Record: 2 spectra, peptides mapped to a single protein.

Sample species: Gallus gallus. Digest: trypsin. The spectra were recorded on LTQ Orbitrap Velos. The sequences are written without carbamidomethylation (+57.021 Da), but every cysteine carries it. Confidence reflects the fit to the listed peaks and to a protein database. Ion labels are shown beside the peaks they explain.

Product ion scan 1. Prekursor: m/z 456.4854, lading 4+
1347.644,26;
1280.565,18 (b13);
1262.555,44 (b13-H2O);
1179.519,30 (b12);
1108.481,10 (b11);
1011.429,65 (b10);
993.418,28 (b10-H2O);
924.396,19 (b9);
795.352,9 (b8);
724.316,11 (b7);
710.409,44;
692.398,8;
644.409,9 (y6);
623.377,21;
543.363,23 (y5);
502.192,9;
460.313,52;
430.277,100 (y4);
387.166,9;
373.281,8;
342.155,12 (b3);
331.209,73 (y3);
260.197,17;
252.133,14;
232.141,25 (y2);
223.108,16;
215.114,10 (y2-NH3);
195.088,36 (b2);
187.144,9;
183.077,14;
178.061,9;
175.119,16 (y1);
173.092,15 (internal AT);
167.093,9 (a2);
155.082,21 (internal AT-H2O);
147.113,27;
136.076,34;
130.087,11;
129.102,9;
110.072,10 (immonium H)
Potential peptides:
1. GHFSTGHAESPATIVVGR [almost certain, 99%]

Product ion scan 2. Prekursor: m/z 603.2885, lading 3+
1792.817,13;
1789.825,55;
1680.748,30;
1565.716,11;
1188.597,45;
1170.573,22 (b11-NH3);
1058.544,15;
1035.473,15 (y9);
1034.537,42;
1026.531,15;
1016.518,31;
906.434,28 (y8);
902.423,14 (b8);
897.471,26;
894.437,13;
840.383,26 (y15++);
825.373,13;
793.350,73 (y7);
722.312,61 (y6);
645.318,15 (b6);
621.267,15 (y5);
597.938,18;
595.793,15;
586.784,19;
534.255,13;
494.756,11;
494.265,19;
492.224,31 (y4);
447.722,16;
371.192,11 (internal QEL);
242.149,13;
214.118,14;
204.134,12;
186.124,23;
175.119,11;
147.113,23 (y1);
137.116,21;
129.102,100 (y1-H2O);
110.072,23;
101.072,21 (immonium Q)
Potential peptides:
1. KDSEGKQELATEGCQK [almost certain, 99%]

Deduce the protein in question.
Marker of proliferation Ki-67 (MKI67, A0A8V0XI12).